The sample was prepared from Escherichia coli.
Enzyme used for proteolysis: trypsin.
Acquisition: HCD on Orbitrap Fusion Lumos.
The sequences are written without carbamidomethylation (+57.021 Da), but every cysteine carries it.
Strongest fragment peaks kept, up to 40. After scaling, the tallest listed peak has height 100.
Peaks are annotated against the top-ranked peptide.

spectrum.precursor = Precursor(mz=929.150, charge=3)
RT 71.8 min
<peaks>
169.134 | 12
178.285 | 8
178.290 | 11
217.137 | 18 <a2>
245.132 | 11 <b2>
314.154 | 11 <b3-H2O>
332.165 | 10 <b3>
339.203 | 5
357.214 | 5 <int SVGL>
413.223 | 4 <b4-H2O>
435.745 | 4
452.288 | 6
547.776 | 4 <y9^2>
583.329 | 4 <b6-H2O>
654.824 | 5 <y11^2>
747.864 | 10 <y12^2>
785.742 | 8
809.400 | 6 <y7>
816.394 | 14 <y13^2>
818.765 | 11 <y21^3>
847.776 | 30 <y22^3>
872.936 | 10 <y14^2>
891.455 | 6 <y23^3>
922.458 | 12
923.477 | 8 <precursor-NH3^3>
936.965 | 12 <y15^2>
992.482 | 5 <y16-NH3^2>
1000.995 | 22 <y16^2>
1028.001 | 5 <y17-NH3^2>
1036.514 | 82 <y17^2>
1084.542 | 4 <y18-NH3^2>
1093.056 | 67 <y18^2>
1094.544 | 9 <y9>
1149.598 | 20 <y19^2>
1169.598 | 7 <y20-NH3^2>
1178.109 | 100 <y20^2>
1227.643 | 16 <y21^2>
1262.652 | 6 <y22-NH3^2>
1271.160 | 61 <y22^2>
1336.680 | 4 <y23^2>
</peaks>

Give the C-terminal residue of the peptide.
Residue: arginine (R).

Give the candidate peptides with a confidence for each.
LMSVGLIAQQLHWVDREPFTGTMR (99%)